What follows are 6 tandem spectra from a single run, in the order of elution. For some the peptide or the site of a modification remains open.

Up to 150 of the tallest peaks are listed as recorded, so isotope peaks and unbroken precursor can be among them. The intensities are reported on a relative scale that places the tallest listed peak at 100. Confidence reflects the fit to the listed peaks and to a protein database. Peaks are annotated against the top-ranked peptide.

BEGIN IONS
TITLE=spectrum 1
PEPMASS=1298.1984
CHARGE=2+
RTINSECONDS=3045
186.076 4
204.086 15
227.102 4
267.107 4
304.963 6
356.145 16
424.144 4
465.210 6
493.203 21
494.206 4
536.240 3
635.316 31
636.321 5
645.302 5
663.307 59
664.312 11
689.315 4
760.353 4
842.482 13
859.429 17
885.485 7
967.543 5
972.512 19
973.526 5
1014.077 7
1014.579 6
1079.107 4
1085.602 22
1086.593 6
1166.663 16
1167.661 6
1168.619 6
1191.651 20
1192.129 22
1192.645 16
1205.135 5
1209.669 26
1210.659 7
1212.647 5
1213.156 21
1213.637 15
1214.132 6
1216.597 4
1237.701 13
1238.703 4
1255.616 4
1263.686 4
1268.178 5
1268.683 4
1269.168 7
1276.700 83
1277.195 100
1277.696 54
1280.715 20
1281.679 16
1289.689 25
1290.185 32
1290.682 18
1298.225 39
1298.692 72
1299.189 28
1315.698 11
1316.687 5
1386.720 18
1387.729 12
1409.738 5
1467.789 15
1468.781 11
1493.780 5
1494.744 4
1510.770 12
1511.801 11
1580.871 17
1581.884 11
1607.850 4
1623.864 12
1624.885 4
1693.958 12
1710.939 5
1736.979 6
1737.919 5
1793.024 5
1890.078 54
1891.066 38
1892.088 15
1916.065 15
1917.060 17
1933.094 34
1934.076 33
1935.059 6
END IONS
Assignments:
885.485: y7
1209.669: y10 +PLN
1280.715: y11 +A
1409.738: y12 +E
1510.770: y13 +T
1623.864: y14 +L
1736.979: y15 +L
1933.094: y17 +PV
1213.156: y21++
663.307: b6
760.353: b7 +P
859.429: b8 +V
972.512: b9 +L
1085.602: b10 +L
1315.698: b12 +TE
1386.720: b13 +A
1710.939: b16 +PLN
1191.651: y10-H2O
1263.686: y11-NH3
1493.780: y13-NH3
1916.065: y17-NH3
645.302: b6-H2O
1168.619: b11-H2O
635.316: a6
1289.689: precursor-NH3++
227.102: int(PE)
267.107: int(EH)
356.145: int(PEE)
493.203: int(PEEH)
494.206: int(PEEH) M+1
636.321: a6 M+1
664.312: b6 M+1
1192.645: y10-H2O M+1
1290.185: precursor-NH3++ M+1
1290.682: precursor-NH3++ M+2
1387.729: b13 M+1
1917.060: y17-NH3 M+1
Putative IDs:
  VAPEEHPVLLTEAPLNPK(+43.01)ANREK (tentative, 40%)
  something else (tentative, 60%)

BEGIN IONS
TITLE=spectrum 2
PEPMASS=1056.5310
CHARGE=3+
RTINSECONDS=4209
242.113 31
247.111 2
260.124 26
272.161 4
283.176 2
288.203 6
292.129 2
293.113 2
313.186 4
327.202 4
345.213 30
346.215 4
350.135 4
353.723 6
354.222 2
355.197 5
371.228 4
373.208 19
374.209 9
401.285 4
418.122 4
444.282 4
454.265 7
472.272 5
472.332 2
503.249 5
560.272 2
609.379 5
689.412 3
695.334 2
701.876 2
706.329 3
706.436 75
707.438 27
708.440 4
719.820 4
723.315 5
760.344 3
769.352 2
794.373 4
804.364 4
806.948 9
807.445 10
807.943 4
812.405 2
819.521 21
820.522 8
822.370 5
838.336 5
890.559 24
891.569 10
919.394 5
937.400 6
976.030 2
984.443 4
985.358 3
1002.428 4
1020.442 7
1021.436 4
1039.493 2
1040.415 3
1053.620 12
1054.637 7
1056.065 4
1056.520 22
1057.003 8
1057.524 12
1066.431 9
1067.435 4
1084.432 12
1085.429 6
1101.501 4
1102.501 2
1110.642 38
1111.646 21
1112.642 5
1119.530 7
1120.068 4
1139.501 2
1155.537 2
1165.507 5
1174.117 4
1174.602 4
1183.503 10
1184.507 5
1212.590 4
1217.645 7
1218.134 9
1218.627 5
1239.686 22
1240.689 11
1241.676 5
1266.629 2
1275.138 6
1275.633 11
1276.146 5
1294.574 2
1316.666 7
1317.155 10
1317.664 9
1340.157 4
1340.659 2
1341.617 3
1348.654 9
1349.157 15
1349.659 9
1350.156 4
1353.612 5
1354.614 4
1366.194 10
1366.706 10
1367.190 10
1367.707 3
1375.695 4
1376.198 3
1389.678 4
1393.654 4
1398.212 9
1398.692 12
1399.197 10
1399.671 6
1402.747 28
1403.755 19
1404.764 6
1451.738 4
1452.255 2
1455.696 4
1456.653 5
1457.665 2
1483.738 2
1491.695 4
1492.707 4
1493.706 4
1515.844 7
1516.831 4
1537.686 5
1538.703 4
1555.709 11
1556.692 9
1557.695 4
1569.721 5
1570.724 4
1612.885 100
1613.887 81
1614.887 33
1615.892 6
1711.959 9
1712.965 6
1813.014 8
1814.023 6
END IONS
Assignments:
288.203: y2 +LR
401.285: y3 +I
472.332: y4 +A
609.379: y5 +H
706.436: y6 +P
353.723: y6++
819.521: y7 +L
890.559: y8 +A
1053.620: y9 +Y
1110.642: y10 +G
1239.686: y11 +E
1402.747: y12 +Y
701.876: y12++
1515.844: y13 +I
1612.885: y14 +P
806.948: y14++
1711.959: y15 +V
1813.014: y16 +T
1174.117: y22++
1217.645: y23++ +S
1275.138: y24++ +D
1398.212: y26++ +VM(+15.99)
260.124: b3 +TTG
373.208: b4 +I
472.272: b5 +V
1456.653: b15
1555.709: b16 +V
1348.654: b26++
689.412: y6-NH3
345.213: y6-NH3++
1266.629: y24-NH3++
1340.157: y25-NH3++
1366.194: y26-CH4SO++
1389.678: y26-NH3++
242.113: b3-H2O
355.197: b4-H2O
454.265: b5-H2O
719.820: b15-H2O++
1537.686: b16-H2O
769.352: b16-H2O++
444.282: a5
247.111: int(VM(+15.99))
272.161: int(TGI)
292.129: int(GYA)
293.113: int(YE)
350.135: int(YEG)
371.228: int(TGIV)
374.209: int(PIY)
503.249: int(PIYE)
560.272: int(PIYEG)
354.222: y6++ M+1
707.438: y6 M+1
708.440: y6 M+2
807.445: y14++ M+1
807.943: y14++ M+2
820.522: y7 M+1
891.569: y8 M+1
1111.646: y10 M+1
1112.642: y10 M+2
1240.689: y11 M+1
1275.633: y24++ M+1
1340.659: y25-NH3++ M+1
1349.157: b26++ M+1
1349.659: b26++ M+2
1350.156: b26++ M+3
1366.706: y26-CH4SO++ M+1
1403.755: y12 M+1
1404.764: y12 M+2
1457.665: b15 M+1
1613.887: y14 M+1
1614.887: y14 M+2
1615.892: y14 M+3
1712.965: y15 M+1
1814.023: y16 M+1
Putative IDs:
  TTGIVM(+15.99)DSGD(-18.01)GVSHTVPIYEGYALPHAILR (tentative, 50%)
  TTGIVM(+15.99)DSGDGVS(-18.01)HTVPIYEGYALPHAILR (doubtful, 25%)
  TTGIVM(+15.99)DSGDGVSHT(-18.01)VPIYEGYALPHAILR (doubtful, 5%)
  something else (doubtful, 20%)
The fragments leave the site open.

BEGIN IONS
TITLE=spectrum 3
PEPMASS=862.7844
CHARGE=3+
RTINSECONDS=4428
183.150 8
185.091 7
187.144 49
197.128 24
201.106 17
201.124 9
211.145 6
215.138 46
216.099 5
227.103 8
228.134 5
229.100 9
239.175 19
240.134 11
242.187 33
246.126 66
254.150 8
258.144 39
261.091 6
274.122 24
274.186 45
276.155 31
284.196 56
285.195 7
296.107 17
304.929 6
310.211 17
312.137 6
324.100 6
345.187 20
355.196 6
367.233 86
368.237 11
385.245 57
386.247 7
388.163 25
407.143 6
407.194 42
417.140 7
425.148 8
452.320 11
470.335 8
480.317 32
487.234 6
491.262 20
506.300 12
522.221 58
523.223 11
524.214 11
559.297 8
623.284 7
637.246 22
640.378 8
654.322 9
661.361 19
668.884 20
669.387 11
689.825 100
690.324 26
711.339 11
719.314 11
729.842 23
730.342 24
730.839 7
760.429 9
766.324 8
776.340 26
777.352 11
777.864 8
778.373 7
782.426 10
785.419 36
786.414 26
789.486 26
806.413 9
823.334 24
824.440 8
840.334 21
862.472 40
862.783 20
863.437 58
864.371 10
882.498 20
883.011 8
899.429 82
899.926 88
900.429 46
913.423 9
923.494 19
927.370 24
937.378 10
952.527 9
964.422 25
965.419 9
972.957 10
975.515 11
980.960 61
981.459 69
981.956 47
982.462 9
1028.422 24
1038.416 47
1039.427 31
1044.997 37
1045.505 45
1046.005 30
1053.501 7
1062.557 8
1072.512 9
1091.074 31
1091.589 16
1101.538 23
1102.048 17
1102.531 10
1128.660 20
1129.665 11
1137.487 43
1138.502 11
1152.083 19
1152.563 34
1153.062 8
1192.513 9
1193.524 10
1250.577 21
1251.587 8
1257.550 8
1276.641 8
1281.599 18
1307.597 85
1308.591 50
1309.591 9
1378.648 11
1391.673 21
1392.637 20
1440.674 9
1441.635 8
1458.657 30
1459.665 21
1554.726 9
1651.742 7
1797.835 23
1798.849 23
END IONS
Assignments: -
Putative IDs: not identified

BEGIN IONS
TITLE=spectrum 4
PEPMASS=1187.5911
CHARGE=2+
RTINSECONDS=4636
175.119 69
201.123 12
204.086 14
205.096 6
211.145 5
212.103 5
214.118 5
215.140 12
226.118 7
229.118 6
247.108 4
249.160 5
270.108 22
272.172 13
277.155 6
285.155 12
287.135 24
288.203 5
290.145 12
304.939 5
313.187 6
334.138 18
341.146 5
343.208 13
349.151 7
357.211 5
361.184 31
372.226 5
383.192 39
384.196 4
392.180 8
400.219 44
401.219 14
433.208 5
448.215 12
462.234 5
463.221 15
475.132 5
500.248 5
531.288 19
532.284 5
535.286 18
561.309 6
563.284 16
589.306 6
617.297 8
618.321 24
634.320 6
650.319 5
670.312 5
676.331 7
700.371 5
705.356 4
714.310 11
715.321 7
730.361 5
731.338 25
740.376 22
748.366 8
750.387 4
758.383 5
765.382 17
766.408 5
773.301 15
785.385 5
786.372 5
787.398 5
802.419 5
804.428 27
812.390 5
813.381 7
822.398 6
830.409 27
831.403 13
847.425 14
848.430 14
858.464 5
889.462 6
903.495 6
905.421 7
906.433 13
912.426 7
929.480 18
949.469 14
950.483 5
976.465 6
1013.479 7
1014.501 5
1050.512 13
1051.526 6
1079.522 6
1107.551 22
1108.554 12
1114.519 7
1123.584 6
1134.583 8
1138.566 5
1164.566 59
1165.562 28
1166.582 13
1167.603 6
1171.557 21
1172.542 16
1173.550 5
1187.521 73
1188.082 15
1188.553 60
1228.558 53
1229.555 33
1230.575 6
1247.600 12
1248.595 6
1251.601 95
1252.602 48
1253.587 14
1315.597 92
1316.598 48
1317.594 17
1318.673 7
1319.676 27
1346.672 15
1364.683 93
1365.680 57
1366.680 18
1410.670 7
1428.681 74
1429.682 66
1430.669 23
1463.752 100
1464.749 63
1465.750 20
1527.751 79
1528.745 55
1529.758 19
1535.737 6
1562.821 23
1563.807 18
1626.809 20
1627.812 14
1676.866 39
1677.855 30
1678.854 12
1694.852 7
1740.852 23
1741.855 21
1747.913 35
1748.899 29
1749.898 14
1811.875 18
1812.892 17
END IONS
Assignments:
175.119: y1 +R
290.145: y2 +D
361.184: y3 +A
531.288: y5 +GI
618.321: y6 +S
765.382: y7 +F
912.426: y8 +M(+15.99)
1013.479: y9 +T
1114.519: y10 +T
1171.557: y11 +G
1228.558: y12 +G
1315.597: y13 +S
1428.681: y14 +L
1527.751: y15 +V
1626.809: y16 +V
1740.852: y17 +N
1811.875: y18 +A
287.135: b2 +K(+43.01)D
400.219: b3 +L
563.284: b4 +Y
634.320: b5 +A
748.366: b6 +N
847.425: b7 +V
848.430: y8-CH4SO
949.469: y9-CH4SO
1107.551: y11-CH4SO
1164.566: y12-CH4SO
1251.601: y13-CH4SO
1364.683: y14-CH4SO
1410.670: y14-H2O
1463.752: y15-CH4SO
1562.821: y16-CH4SO
1676.866: y17-CH4SO
270.108: b2-NH3
383.192: b3-NH3
617.297: b5-NH3
730.361: b6-H2O
731.338: b6-NH3
830.409: b7-NH3
929.480: b8-NH3
372.226: a3
535.286: a4
201.123: int(LS)
214.118: int(NV)
229.118: int(DL)
249.160: int(LY-CO)
277.155: int(LY)
285.155: int(ANV)
313.187: int(NVV)
349.151: int(YAN)
357.211: int(VLSG)
392.180: int(DLY)
462.234: int(LYAN)
463.221: int(DLYA)
384.196: b3-NH3 M+1
401.219: b3 M+1
1108.554: y11-CH4SO M+1
1165.562: y12-CH4SO M+1
1229.555: y12 M+1
1252.602: y13-CH4SO M+1
1316.598: y13 M+1
1317.594: y13 M+2
1365.680: y14-CH4SO M+1
1366.680: y14-CH4SO M+2
1429.682: y14 M+1
1464.749: y15-CH4SO M+1
1465.750: y15-CH4SO M+2
1528.745: y15 M+1
1529.758: y15 M+2
1627.812: y16 M+1
1677.855: y17-CH4SO M+1
1678.854: y17-CH4SO M+2
1741.855: y17 M+1
1812.892: y18 M+1
Putative IDs:
  K(+43.01)DLYANVVLSGGTTM(+15.99)FSGIADR (fairly confident, 85%)
  something else (doubtful, 15%)
Protein: Actin (DPMN_090958, A0A9D4QYS5)
Position in protein: 292-313

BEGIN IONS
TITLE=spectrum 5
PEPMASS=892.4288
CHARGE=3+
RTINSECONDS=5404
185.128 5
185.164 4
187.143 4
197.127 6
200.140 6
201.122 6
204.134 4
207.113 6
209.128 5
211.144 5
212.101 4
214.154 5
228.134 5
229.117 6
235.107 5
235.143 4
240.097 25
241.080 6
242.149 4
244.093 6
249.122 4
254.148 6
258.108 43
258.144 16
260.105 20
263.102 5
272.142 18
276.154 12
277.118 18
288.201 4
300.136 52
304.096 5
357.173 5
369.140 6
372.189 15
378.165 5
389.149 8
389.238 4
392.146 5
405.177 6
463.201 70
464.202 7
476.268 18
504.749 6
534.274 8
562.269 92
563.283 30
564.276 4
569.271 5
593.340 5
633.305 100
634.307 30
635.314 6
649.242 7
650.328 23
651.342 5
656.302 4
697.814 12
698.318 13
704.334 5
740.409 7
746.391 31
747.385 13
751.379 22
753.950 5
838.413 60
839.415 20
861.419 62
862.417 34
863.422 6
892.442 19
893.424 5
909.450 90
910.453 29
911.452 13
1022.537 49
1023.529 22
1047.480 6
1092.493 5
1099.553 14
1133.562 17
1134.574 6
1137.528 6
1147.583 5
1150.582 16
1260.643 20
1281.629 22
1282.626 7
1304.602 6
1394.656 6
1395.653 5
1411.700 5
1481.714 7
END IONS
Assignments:
276.154: y2 +EK
389.238: y3 +L
476.268: y4 +S
650.328: y6 +SS
751.379: y7 +T
838.413: y8 +S
909.450: y9 +A
1022.537: y10 +I
1150.582: y11 +Q
1281.629: y12 +M
300.136: b2 +(+26.02)-LC(+57.02)
463.201: b3 +Y
562.269: b4 +V
633.305: b5 +A
746.391: b6 +L
861.419: b7 +D
1137.528: b9 +FE
258.144: y2-H2O
1133.562: y11-NH3
272.142: a2
534.274: a4
185.128: int(AL)
201.122: int(SL)
214.154: int(QI-CO)
229.117: int(LD)
235.107: int(DF-CO)
240.097: int(EQ-H2O)
242.149: int(QI)
249.122: int(FE-CO)
258.108: int(EQ)
260.105: int(MQ)
263.102: int(DF)
277.118: int(FE)
389.149: int(QEM)
392.146: int(DFE)
405.177: int(FEQ)
464.202: b3 M+1
634.307: b5 M+1
635.314: b5 M+2
839.415: y8 M+1
862.417: b7 M+1
863.422: b7 M+2
910.453: y9 M+1
911.452: y9 M+2
1134.574: y11-NH3 M+1
1282.626: y12 M+1
Putative IDs:
  (+26.02)-LC(+57.02)YVALDFEQEMQIASTSSSLEK (fairly confident, 90%)
Protein: Actin (DPMN_090958, A0A9D4QYS5)
Position in protein: 217-239

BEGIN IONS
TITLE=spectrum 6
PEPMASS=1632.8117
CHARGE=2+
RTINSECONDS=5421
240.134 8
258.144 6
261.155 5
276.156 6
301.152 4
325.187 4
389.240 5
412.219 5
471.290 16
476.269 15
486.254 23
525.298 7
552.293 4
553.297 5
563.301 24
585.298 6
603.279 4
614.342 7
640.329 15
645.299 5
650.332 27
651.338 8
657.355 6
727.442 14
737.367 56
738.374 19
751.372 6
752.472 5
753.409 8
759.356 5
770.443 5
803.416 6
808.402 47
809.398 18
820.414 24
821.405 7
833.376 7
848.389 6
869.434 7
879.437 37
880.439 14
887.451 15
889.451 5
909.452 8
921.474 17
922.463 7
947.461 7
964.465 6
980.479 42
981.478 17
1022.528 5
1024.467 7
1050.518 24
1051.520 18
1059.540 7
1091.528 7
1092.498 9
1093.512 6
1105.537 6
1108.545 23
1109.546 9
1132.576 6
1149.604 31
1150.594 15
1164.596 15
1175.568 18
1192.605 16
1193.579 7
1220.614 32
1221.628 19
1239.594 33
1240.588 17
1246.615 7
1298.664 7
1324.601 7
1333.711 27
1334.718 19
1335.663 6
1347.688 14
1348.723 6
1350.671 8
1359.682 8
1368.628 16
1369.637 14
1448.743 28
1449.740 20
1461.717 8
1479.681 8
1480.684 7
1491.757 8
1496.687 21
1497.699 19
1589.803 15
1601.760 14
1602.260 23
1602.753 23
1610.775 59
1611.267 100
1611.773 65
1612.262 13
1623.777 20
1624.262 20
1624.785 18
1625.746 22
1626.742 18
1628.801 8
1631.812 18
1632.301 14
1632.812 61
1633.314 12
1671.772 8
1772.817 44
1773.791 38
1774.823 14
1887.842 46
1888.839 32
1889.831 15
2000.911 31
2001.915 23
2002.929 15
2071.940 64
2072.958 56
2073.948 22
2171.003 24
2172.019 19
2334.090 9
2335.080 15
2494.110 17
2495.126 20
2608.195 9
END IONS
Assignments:
276.156: y2 +EK
389.240: y3 +L
476.269: y4 +S
563.301: y5 +S
650.332: y6 +S
751.372: y7 +T
909.452: y9 +AS
1022.528: y10 +I
486.254: b4
614.342: b5 +K
727.442: b6 +L
887.451: b7 +C(+57.02)
1050.518: b8 +Y
1149.604: b9 +V
1220.614: b10 +A
1333.711: b11 +L
1448.743: b12 +D
1350.671: b23++
258.144: y2-H2O
820.414: y8-H2O
869.434: b7-H2O
1132.576: b9-NH3
651.338: y6 M+1
1051.520: b8 M+1
1221.628: b10 M+1
1334.718: b11 M+1
1449.740: b12 M+1
Putative IDs:
  DIKEKLC(+57.02)YVALDFEQEMQIASTSSSLEK with an M+2 precursor (fairly confident, 85%)
  something else (doubtful, 15%)
Protein: Actin (DPMN_090958, A0A9D4QYS5)
Position in protein: 212-239

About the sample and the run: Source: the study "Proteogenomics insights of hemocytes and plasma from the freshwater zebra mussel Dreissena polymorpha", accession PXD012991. Taxonomy: Dreissena polymorpha. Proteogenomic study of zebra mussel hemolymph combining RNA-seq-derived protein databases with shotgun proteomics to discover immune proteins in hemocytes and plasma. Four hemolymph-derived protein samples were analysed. The digest was prepared with trypsin. The mass spectrometer used for acquisition was Q Exactive.